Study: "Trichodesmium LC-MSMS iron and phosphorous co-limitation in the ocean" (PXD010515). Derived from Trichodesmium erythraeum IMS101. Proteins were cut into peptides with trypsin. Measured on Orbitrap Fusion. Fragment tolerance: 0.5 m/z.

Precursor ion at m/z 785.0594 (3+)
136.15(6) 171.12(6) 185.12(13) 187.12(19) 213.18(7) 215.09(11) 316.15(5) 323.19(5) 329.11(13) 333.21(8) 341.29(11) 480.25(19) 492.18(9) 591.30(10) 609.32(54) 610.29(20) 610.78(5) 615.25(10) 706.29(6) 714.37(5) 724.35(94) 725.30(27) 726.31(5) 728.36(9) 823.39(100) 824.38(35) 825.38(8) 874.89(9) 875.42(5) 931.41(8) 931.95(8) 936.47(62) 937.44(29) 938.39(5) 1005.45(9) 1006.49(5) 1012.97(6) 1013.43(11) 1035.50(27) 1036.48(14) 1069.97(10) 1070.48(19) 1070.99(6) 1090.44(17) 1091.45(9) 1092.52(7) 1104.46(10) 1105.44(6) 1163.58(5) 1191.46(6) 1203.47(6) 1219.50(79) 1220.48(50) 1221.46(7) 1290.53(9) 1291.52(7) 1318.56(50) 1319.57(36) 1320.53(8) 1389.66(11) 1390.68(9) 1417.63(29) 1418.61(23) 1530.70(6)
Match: DVNYIVRDDEVVIVDEFTGR
ID confidence: very strong, 99%
Not ruled out: none close
PTMs: none
Chemical formula: C103H161N27O36
Matched intensity: 76%
Bond coverage: 13 of 19
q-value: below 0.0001
Organism: Trichodesmium erythraeum
Neutral mass: 2352.156 Da
Identified fragments: 136.15 = imm(Y), 187.12 = a2, 215.09 = b2, 316.15 = y3-NH3, 329.11 = b3, 333.21 = y3, 480.25 = y4, 492.18 = b4, 591.30 = y5-H2O, 609.32 = y5, 610.78 = b10(2+), 706.29 = y6-H2O, 724.35 = y6, 725.30 = y6 13C, 823.39 = y7, 824.38 = y7 13C, 874.89 = y15(2+), 931.41 = y16(2+), 936.47 = y8, 1013.43 = y17(2+), 1035.50 = y9, 1036.48 = y9 13C, 1070.48 = y18(2+), 1090.44 = b9, 1091.45 = b9 13C, 1219.50 = b10, 1220.48 = b10 13C, 1318.56 = b11, 1319.57 = b11 13C, 1417.63 = b12, 1418.61 = b12 13C, 1530.70 = b13